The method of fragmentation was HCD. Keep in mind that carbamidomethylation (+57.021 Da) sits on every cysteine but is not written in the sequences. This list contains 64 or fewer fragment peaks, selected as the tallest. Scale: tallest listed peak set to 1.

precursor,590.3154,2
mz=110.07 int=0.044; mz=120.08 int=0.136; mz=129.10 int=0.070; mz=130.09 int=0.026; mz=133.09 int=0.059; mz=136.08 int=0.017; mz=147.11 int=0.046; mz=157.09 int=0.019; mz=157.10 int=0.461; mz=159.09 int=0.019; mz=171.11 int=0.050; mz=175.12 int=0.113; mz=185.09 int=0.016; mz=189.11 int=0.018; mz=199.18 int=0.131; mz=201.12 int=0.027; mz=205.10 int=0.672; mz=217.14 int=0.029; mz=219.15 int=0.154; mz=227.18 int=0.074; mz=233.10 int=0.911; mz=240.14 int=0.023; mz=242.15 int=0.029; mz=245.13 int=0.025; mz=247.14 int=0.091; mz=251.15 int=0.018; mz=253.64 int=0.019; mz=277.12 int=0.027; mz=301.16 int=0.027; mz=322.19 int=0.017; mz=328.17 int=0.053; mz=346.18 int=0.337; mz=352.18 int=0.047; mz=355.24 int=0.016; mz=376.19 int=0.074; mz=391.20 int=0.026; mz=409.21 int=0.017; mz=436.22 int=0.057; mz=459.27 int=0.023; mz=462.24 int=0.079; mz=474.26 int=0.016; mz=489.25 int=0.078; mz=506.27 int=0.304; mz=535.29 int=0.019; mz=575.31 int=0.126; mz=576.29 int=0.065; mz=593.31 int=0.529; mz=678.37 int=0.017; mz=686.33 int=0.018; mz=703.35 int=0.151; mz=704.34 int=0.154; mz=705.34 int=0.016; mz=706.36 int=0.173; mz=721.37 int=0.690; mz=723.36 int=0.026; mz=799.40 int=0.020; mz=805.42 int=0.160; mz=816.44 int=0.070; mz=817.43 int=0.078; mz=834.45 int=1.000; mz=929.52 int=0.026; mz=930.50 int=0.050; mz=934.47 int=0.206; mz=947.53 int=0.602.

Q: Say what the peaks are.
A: 175.12 [y1+]; 322.19 [y2+]; 506.27 [y4+]; 593.31 [y5+]; 721.37 [y6+]; 834.45 [y7+]; 947.53 [y8+]; 233.10 [b2+]; 346.18 [b3+]; 459.27 [b4+]; 489.25 [y4-NH3+]; 576.29 [y5-NH3+]; 703.35 [y6-H2O+]; 704.34 [y6-NH3+]; 352.18 [y6-H2O++]; 816.44 [y7-H2O+]; 817.43 [y7-NH3+]; 929.52 [y8-H2O+]; 930.50 [y8-NH3+]; 328.17 [b3-H2O+]; 205.10 [a2+]; 157.10 [internal-SP-CO]; 185.09 [internal-SP]; 199.18 [internal-IL-CO]; 217.14 [internal-MI-CO]; 227.18 [internal-IL]; 242.15 [internal-LQ]; 245.13 [internal-MI]; 355.24 [internal-ILQ]; 120.08 [immonium F]

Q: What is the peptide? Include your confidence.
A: {"TMILQSPSFR": "99%"}

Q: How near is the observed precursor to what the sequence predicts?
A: The theoretical m/z is 590.3132, which gives an error of +3.8 ppm.

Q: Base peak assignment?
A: The signal at m/z 834.45 is annotated y7+: the last 7 residues (LQSPSFR), charge 1+.